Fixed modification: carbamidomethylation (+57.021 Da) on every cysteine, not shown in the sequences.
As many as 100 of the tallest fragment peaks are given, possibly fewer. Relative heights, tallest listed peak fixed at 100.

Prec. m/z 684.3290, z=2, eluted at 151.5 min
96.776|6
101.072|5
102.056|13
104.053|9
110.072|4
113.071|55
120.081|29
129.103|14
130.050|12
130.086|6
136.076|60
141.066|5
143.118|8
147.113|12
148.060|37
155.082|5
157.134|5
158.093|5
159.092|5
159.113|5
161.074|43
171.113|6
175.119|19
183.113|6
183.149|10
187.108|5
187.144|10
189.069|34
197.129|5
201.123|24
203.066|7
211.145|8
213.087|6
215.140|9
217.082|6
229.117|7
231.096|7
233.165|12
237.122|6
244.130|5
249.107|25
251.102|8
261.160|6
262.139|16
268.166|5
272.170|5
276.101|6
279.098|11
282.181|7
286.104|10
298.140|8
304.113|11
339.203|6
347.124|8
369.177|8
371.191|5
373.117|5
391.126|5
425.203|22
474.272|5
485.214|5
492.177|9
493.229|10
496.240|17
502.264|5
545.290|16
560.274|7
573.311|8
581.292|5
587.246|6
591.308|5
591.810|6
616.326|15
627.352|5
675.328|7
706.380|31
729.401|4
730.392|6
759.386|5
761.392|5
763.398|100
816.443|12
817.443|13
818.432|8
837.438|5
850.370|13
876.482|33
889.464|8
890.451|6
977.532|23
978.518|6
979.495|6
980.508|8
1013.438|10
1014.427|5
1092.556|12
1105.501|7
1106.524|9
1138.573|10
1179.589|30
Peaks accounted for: 147.113 [y1 +K], 262.139 [y2 +D], 425.203 [y3 +Y], 496.240 [y4 +A], 706.380 [y6 +PL], 763.398 [y7 +G], 876.482 [y8 +L], 977.532 [y9 +T], 1092.556 [y10 +D], 1179.589 [y11 +S], 189.069 [b2 +GM], 276.101 [b3 +S], 391.126 [b4 +D], 492.177 [b5 +T], 1106.524 [b11], 129.103 [y1-H2O], 130.086 [y1-NH3], 244.130 [y2-H2O], 591.308 [y5-H2O], 581.292 [y11-H2O 2+], 373.117 [b4-H2O], 587.246 [b6-H2O], 161.074 [a2], 675.328 [parent-H2O 2+], 143.118 [int. LG-CO], 155.082 [int. GP], 171.113 [int. LG], 183.149 [int. PL-CO], 187.144 [int. TL-CO], 197.129 [int. TL-H2O], 203.066 [int. SD], 211.145 [int. PL], 215.140 [int. TL], 217.082 [int. DT], 251.102 [int. YD-CO], 268.166 [int. LGP], 279.098 [int. YD], 282.181 [int. PLA], 286.104 [int. SDT-H2O], 304.113 [int. SDT], 339.203 [int. GPLA], 560.274 [int. PLAYD], 104.053 [imm M], 136.076 [imm Y]
Candidate peptides:
1. GMSDTLGPLAYDK	99%
Precursor error: -0.3 ppm; Cleavages seen: 10 of 12; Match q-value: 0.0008; Neutral mass: 1366.643 Da; Peptide ends: one end was not made by the enzyme; Order not fixed by the main ion series: G1-M2, P8-L9

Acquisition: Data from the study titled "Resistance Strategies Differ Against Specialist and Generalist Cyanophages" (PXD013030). Digestion was done with trypsin. Setup: Q Exactive, HCD.